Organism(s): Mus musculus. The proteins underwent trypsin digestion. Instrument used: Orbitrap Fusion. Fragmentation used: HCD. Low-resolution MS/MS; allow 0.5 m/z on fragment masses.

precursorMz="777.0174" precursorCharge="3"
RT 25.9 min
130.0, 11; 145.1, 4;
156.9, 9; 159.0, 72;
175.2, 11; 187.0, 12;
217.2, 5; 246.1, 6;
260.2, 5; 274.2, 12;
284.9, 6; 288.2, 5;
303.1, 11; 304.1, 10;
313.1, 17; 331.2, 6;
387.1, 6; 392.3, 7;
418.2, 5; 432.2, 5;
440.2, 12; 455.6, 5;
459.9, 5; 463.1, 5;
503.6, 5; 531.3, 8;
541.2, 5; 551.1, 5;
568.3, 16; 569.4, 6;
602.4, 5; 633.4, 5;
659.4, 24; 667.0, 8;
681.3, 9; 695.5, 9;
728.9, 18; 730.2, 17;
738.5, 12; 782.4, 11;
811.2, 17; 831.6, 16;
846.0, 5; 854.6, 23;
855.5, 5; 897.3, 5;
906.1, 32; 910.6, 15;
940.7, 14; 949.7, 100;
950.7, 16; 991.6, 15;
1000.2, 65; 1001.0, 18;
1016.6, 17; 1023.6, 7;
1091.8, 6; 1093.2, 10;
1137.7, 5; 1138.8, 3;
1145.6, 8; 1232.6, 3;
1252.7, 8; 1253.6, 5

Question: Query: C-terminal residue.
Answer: R, arginine.

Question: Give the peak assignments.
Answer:
m/z 145.1: b2
m/z 159.0: imm. W
m/z 175.2: y1
m/z 303.1: y2
m/z 313.1: b3-H2O
m/z 331.2: b3
m/z 432.2: b4
m/z 440.2: y3
m/z 568.3: y4
m/z 681.3: y5
m/z 695.5: y11^2+
m/z 782.4: y6
m/z 811.2: y14^2+
m/z 854.6: y15^2+
m/z 906.1: y16^2+
m/z 910.6: y7
m/z 949.7: y17^2+
m/z 1000.2: y18^2+
m/z 1023.6: y8
m/z 1093.2: y19^2+
m/z 1137.7: y9
m/z 1138.8: y9 13C
m/z 1252.7: y10
m/z 1253.6: y10 13C

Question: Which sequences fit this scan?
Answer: GSWTSCSSGSHDNIQTIQHQR (prob. 0.99)

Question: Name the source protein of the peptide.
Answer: Rap guanine nucleotide exchange factor 2 (Rapgef2, Q8CHG7), residues 1246 to 1266.